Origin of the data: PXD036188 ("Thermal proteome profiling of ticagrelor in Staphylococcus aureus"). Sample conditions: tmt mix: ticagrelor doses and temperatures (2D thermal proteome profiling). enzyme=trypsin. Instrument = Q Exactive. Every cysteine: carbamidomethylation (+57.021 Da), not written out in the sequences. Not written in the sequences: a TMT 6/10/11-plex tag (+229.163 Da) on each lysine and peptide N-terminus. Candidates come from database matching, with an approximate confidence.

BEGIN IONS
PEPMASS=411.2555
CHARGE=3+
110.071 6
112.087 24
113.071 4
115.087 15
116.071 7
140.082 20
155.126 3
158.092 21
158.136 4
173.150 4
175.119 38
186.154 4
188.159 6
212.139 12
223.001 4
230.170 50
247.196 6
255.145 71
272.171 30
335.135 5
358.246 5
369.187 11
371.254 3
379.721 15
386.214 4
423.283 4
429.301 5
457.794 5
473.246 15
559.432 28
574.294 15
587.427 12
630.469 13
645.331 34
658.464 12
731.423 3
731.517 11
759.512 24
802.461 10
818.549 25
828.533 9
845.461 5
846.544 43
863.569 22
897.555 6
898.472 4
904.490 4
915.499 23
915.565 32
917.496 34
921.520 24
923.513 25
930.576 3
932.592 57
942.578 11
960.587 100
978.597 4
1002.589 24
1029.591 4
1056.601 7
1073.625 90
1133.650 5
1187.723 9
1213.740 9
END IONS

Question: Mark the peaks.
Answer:
m/z 175.119: y1 +R
m/z 272.171: y2 +P
m/z 386.214: y3 +N
m/z 473.246: y4 +S
m/z 574.294: y5 +T
m/z 645.331: y6 +A
m/z 587.427: b1 +K
m/z 658.464: b2 +A
m/z 759.512: b3 +T
m/z 846.544: b4 +S
m/z 960.587: b5 +N
m/z 158.092: y1-NH3
m/z 255.145: y2-NH3
m/z 369.187: y3-NH3
m/z 371.254: b3-H2O(2+)
m/z 828.533: b4-H2O
m/z 942.578: b5-H2O
m/z 559.432: a1
m/z 630.469: a2
m/z 731.517: a3
m/z 818.549: a4
m/z 932.592: a5
m/z 112.087: R-NH3 immonium
m/z 230.170: intact tag

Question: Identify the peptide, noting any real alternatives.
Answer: KATSNPR, high, 99%

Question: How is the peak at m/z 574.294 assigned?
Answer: The ion y5 accounts for m/z 574.294: the last 5 residues (TSNPR), charge 1+.

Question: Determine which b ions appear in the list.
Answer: b1, b2, b3, b4 and b5.

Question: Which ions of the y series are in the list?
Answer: y1, y2, y3, y4, y5 and y6.